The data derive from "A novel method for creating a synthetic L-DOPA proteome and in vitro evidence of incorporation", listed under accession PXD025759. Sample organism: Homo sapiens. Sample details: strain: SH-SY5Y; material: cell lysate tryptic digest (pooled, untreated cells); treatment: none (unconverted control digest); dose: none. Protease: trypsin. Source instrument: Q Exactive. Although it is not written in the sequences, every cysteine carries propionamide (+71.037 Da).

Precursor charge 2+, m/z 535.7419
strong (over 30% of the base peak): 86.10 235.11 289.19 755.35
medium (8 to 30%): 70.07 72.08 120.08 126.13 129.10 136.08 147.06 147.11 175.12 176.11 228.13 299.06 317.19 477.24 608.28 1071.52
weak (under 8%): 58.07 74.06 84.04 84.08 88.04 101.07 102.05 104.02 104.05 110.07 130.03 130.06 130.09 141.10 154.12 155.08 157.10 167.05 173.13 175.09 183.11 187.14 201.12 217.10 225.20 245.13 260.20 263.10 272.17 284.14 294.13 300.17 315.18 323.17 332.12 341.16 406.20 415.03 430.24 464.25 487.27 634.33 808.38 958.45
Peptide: DFCFGPWK
Probability: 99%
Mods: only the fixed ones | Molecular formula: C52H67N11O12S | Mass error: +0.1 ppm | Explained intensity: 21% | From protein: TIP41-like protein (TIPRL, O75663) | Observed mass: 1069.469 Da | Residues the ladder does not order: D1-F2, P6-W7
Matched peaks: 147.11: y1 | 430.24: y3 | 487.27: y4 | 634.33: y5 | 808.38: y6 | 263.10: b2 | 129.10: y1-H2O | 130.09: y1-NH3 | 88.04: a1 | 235.11: a2 | 70.07: P immonium | 84.08: K-NH3 immonium | 120.08: F immonium